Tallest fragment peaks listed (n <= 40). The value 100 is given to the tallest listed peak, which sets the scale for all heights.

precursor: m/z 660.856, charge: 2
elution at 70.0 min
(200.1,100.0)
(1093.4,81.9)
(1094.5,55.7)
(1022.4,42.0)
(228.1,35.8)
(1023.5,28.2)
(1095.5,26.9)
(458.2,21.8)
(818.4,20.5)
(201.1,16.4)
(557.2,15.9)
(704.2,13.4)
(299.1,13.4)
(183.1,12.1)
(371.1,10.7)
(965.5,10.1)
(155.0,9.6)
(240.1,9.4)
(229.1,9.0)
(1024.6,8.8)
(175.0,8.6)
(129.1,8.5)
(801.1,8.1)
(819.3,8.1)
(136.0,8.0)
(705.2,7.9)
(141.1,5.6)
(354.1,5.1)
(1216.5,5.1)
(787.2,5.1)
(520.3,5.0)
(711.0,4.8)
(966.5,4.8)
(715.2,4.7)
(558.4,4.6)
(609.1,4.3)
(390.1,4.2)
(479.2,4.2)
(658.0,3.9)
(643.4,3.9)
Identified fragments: 175.0 (y_1), 371.1 (y_3), 458.2 (y_4), 557.2 (y_5), 704.2 (y_6), 818.4 (y_7), 965.5 (y_8), 1022.4 (y_9), 1093.4 (y_10), 228.1 (b_2), 299.1 (b_3), 354.1 (y_3-NH3), 200.1 (a_2), 558.4 (y_5 M+1), 705.2 (y_6 M+1), 819.3 (y_7 M+1), 966.5 (y_8 M+1), 1023.5 (y_9 M+1), 1094.5 (y_10 M+1)
Best hit: NIAGFNFVSPVR 0.99
Elemental formula: C61H93N17O16
Bonds covered: 9 of 11
Source protein: Dipeptidyl peptidase 1 (ctsc.L, Q7T0N7)
Species: Xenopus laevis
Precursor neutral mass: 1319.697 Da
Order not fixed by the main ion series: N1-I2, P10-V11

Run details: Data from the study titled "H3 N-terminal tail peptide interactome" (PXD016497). Organism: Xenopus laevis. The digest was prepared with trypsin. Which instrument and fragmentation? Orbitrap Fusion and HCD. MS2 resolution: low (0.5 m/z tolerance).